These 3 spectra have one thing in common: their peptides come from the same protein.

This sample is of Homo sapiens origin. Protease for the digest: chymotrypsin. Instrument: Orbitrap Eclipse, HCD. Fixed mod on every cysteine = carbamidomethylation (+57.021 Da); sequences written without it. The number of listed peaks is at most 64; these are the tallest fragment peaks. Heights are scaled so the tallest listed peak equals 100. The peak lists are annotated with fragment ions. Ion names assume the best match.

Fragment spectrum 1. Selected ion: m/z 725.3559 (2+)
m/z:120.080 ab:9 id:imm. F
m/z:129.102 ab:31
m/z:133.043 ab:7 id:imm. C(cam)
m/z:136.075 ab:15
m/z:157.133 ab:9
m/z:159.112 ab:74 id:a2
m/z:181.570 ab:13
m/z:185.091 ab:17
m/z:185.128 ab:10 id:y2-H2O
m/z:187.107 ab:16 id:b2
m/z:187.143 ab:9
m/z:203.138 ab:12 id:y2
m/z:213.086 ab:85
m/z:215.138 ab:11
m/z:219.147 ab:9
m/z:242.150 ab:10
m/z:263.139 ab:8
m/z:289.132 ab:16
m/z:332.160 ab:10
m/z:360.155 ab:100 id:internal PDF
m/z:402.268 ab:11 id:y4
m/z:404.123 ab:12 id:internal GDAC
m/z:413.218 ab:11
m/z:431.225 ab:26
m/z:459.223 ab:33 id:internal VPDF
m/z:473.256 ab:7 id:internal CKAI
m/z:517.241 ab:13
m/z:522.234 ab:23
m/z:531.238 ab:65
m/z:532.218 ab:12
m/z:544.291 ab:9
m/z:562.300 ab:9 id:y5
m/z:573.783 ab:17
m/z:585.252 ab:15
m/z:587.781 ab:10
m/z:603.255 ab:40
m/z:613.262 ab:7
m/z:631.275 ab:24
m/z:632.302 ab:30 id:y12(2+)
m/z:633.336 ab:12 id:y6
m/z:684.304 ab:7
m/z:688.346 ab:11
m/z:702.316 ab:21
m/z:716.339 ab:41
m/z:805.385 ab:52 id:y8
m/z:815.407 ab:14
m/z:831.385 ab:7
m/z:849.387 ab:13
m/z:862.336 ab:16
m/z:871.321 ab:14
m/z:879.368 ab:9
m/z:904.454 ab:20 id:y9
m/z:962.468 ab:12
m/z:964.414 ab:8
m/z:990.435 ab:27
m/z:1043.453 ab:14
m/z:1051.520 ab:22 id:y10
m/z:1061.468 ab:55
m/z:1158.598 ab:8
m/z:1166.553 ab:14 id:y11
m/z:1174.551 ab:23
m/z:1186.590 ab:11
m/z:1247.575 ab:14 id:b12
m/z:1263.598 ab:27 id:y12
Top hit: SVPDFVGDACKAIA [very strong, 99%]

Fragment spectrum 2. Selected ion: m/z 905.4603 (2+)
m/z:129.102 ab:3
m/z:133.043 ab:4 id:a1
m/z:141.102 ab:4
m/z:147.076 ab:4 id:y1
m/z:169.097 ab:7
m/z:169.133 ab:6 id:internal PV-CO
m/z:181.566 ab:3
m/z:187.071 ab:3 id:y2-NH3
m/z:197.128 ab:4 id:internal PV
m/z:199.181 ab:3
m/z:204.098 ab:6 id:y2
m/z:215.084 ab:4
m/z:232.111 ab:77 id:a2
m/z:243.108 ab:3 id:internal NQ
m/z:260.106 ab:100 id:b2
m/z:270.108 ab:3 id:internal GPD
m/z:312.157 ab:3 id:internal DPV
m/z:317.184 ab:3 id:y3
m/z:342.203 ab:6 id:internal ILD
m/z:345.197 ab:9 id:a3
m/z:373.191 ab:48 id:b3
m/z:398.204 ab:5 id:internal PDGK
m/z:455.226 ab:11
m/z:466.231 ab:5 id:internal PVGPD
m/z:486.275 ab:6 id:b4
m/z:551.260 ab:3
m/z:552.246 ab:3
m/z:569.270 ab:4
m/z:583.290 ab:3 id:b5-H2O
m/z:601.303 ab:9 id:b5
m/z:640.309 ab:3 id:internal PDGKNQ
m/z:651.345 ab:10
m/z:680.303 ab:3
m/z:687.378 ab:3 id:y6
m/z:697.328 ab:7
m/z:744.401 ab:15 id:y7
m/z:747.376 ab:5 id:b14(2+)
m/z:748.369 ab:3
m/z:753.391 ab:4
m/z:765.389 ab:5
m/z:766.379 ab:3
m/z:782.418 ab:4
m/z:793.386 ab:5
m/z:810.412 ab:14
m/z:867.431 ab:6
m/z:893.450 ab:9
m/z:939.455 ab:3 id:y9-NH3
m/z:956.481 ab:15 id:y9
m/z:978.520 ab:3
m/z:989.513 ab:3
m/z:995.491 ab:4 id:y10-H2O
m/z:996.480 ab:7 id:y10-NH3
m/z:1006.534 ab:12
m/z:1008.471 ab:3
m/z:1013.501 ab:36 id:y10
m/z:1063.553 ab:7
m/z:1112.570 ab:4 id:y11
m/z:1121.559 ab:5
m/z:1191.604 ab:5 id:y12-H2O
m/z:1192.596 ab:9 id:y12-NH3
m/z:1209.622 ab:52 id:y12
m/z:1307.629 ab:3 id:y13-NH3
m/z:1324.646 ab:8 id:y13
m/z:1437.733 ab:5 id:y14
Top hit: CVILDPVGPDGKNQLGQ [very strong, 99%]

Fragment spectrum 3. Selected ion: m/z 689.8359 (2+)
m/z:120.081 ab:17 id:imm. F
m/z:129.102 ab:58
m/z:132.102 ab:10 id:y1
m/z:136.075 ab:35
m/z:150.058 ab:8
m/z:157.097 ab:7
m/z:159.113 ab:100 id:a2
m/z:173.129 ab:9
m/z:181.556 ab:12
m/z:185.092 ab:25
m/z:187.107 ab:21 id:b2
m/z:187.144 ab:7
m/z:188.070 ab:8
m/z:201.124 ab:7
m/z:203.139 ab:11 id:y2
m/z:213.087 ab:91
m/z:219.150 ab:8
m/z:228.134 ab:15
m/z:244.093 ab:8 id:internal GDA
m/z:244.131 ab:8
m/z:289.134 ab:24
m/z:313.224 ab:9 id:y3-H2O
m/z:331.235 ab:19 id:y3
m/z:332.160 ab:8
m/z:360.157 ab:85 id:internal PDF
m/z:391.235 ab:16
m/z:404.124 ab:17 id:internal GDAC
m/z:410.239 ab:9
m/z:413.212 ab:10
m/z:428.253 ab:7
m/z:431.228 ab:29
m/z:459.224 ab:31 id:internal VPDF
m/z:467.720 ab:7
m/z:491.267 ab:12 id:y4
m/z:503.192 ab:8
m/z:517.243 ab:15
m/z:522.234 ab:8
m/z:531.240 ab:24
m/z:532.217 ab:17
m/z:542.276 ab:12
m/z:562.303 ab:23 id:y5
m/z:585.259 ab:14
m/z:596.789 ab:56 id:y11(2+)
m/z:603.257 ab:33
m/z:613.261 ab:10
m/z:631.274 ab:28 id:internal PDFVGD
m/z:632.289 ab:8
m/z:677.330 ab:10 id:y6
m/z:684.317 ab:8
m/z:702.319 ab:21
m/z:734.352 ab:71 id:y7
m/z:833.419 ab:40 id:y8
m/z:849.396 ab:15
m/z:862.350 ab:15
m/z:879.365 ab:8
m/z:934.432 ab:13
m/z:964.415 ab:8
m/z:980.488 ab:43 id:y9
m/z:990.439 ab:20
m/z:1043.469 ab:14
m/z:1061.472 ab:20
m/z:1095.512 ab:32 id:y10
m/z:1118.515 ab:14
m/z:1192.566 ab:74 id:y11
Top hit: SVPDFVGDACKAI [very strong, 99%]

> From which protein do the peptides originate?
Major vault protein (MVP, Q14764).

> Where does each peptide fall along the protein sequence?
CVILDPVGPDGKNQLGQ (282-298), SVPDFVGDACKAI (563-575), SVPDFVGDACKAIA (563-576).

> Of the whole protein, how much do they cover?
Coverage: 31 of 893 residues, 3%.